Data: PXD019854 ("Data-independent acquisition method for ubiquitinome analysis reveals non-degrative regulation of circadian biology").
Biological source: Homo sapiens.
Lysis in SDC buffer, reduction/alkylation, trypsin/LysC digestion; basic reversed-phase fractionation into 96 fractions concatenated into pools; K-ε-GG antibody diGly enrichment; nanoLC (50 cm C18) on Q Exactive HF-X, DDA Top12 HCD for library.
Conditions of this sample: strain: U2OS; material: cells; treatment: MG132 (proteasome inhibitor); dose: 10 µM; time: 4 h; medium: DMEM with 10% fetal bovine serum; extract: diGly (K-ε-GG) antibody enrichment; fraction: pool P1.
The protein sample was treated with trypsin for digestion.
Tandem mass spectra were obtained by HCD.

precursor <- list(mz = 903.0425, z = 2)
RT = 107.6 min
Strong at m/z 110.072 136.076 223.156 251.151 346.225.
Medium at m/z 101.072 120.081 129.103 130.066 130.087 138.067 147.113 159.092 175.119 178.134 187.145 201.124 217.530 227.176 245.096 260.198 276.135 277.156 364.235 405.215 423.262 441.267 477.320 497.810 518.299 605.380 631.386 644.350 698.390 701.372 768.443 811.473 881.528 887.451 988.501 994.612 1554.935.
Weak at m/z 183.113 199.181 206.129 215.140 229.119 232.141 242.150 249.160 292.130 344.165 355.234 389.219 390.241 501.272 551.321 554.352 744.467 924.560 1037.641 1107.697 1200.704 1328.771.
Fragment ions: y_1 +K at 147.113, y_2 +L at 260.198, y_3 +Y at 423.262, y_4 +Q at 551.321, y_5 +F at 698.390, y_6 +L at 811.473, y_7 +I at 924.560, y_8 +L at 1037.641, y_9 +Y at 1200.704, y_10 +Q at 1328.771, y_12 +LL at 1554.935, b_2 +HI at 251.151, b_3 +L at 364.235, b_4 +L at 477.320, b_5 +Q at 605.380, b_6 +Y at 768.443, b_7 +L at 881.528, b_7++ at 441.267, b_8 +I at 994.612, b_8++ at 497.810, b_9 +L at 1107.697, b_9++ at 554.352, y_1-H2O at 129.103, y_1-NH3 at 130.087, b_3-H2O at 346.225, a_2 at 223.156, internal-IL-CO at 199.181, internal-IL at 227.176, internal-LQ at 242.150, internal-YL-CO at 249.160, internal-FQ at 276.135, internal-YL at 277.156, internal-QY at 292.130, internal-LLQ at 355.234, internal-LFQ at 389.219, internal-YLI at 390.241, internal-LQY at 405.215, internal-LLQY at 518.299, immonium Q at 101.072, immonium H at 110.072, immonium F at 120.081, immonium Y at 136.076
Proposed sequence: HILLQYLILFQYLK
Confidence: 99%
Modifications: none; Formula: C91H141N19O19; Calculated monoisotopic mass: 1804.0651 Da; Precursor error: +3.0 ppm; Protein: THO complex subunit 1 (THOC1, Q96FV9); Protein positions: 320-333; Taxon: Homo sapiens; Neutral mass: 1804.070 Da; Residues the ladder does not order: H1-I2